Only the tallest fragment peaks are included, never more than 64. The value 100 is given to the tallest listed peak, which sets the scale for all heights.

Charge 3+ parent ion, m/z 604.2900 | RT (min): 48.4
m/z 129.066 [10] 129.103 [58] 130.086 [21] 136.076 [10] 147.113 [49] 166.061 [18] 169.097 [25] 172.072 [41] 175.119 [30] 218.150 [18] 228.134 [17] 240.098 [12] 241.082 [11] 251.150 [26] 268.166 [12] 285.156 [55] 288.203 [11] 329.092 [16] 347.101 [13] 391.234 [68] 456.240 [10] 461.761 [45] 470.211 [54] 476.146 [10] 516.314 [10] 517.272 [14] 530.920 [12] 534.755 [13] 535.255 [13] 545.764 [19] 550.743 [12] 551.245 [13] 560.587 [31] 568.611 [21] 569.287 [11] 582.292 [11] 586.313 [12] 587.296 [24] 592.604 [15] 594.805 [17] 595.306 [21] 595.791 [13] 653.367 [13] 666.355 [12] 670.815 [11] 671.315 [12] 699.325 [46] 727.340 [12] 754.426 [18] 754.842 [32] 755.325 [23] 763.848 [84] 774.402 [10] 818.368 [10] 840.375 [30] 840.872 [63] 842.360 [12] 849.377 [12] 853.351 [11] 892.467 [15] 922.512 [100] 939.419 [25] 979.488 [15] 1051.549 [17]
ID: [+43.0058]-IQEGC[+57.0215]EEPATHNALAK
Probability: 90%
Modified residues: carbamylation on the N-terminus and carbamidomethylation on C5
Formula: C74H119N23O28S
Theoretical neutral mass: 1809.8316 Da
Precursor error: +9.2 ppm
Bonds covered: 10 of 15
Source protein: Clathrin heavy chain 2 (CLTCL1, P53675)
Position in protein: 866-881
Observed mass: 1809.848 Da
Labelled peaks: a1 = 129.103; y1-17 = 130.086; y1 = 147.113; int PA = 169.097; y2 = 218.150; b2 = 285.156; int EGC[+57.0215]-18 = 329.092; int EGC[+57.0215] = 347.101; y9^2 = 461.761; int EGC[+57.0215]E = 476.146; y5 = 516.314; y10-18^2 = 517.272; y11-17^2 = 582.292; y6 = 653.367; y12^2 = 670.815; y12^2 iso1 = 671.315; y13^2 = 699.325; y7 = 754.426; y14-18^2 = 754.842; y14-17^2 = 755.325; y14^2 = 763.848; y9 = 922.512; y10 = 1051.549

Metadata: Species of origin: Homo sapiens. Conditions of this sample: material: glioblastoma cell line cells. Dissociation method: HCD.